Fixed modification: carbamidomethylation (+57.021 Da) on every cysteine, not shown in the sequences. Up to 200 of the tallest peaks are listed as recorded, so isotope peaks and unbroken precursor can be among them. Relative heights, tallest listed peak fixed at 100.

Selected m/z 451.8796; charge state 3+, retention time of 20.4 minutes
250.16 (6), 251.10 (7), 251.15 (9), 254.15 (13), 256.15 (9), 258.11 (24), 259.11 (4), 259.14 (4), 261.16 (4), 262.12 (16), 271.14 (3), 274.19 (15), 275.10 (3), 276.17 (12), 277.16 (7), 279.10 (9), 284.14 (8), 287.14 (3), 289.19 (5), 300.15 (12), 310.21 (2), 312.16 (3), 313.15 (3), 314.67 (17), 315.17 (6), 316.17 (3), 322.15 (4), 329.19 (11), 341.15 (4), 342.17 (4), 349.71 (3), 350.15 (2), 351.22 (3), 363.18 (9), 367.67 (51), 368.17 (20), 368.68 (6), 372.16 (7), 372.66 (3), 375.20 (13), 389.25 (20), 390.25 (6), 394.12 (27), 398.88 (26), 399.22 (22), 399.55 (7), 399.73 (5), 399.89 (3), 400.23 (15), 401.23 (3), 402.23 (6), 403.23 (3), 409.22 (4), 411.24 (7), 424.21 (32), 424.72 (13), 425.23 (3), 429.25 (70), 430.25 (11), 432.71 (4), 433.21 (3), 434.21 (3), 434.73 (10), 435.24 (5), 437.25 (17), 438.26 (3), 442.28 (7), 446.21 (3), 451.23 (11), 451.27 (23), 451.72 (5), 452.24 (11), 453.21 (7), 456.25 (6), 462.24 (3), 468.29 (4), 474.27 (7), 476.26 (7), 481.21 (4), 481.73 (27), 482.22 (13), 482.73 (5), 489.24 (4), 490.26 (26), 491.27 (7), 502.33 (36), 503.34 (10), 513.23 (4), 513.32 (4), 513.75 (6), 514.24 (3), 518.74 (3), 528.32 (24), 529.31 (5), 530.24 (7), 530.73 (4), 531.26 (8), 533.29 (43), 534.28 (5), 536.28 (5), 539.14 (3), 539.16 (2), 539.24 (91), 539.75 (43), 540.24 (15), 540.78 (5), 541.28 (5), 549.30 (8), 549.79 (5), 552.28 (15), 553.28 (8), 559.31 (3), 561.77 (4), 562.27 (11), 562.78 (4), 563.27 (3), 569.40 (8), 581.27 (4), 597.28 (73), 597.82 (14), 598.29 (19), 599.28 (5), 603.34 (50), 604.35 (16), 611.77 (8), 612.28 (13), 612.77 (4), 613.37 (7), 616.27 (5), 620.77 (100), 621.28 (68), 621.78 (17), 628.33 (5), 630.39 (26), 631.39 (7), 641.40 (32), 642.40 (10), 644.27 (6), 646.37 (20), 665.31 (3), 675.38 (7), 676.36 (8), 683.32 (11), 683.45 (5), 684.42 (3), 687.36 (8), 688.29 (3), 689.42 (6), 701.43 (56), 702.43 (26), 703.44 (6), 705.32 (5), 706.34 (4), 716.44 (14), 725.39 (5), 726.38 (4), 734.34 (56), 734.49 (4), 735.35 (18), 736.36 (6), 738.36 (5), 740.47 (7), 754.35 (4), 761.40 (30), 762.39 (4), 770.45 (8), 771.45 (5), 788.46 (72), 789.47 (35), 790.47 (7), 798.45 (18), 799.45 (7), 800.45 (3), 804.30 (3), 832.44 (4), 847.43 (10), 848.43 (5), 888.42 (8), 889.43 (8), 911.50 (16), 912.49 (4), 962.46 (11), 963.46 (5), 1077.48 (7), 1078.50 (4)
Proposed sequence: LYDDLHCYVR
Match confidence: firm
Mods: only the fixed ones; Theoretical neutral mass: 1352.6183 Da; Measured neutral mass: 1352.617 Da; Order not shown by the fragments: V9-R10
Peak assignments: 259.14 = b2-H2O | 274.19 = y2 | 277.16 = b2 | 367.67 = y5++ | 368.17 = y5++ isotope | 368.68 = y5++ 2nd isotope | 394.12 = int. YDD | 424.21 = y6++ | 424.72 = y6++ isotope | 437.25 = y3 | 438.26 = y3 isotope | 446.21 = precursor-NH3+++ | 481.73 = y7++ | 530.24 = y8-H2O++ | 530.73 = y8-H2O++ isotope | 539.24 = y8++ | 539.75 = y8++ isotope | 597.28 = y4 | 598.29 = y4 isotope | 611.77 = y9-H2O++ | 620.77 = y9++ | 621.28 = y9++ isotope | 621.78 = y9++ 2nd isotope | 734.34 = y5 | 735.35 = y5 isotope | 847.43 = y6 | 848.43 = y6 isotope | 962.46 = y7 | 963.46 = y7 isotope | 1077.48 = y8

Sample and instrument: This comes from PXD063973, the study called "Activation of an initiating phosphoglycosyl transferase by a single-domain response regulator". Sampled organism(s): Myxococcus xanthus DK 1622. Sample conditions: strain: DK1622 background; material: cells. Digest: trypsin. Measured on Orbitrap Exploris 480 (HCD).